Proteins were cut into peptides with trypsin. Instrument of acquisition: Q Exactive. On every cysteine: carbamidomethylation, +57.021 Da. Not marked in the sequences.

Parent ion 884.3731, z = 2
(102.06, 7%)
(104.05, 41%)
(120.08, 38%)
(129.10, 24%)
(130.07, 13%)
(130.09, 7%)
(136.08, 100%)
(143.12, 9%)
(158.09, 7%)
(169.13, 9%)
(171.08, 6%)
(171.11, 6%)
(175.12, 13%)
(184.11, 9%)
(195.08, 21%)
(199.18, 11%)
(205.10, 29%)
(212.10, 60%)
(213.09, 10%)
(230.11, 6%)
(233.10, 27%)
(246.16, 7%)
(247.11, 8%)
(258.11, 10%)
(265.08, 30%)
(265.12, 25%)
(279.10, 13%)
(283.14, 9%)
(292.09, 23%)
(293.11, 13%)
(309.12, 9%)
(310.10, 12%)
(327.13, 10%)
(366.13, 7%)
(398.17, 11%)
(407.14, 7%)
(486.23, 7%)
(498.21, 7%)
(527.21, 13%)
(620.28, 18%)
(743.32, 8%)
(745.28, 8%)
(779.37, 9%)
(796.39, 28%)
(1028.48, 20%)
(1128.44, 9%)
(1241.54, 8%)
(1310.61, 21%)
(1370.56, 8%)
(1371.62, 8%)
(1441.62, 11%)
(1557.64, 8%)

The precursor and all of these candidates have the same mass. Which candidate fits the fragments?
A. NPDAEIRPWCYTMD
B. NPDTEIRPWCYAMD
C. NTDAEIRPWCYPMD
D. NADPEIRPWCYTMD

Chosen: A (NPDAEIRPWCYTMD).

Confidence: high, 99%
Fragment matches: y_2 at 265.08, y_3 at 366.13, y_8 at 1128.44, y_9 at 1241.54, y_10 at 1370.56, y_11 at 1441.62, b_2 at 212.10, b_3 at 327.13, b_4 at 398.17, b_5 at 527.21, b_7 at 796.39, b_10^2 at 620.28, b_2-NH3 at 195.08, b_3-H2O at 309.12, b_3-NH3 at 310.10, b_7-NH3 at 779.37, b_12-H2O^2 at 743.32, a_2 at 184.11, int TM-CO at 205.10, int PD at 213.09, int TM at 233.10, int YT-H2O at 247.11, int YT at 265.12, imm(E) at 102.06, imm(M) at 104.05, imm(Y) at 136.08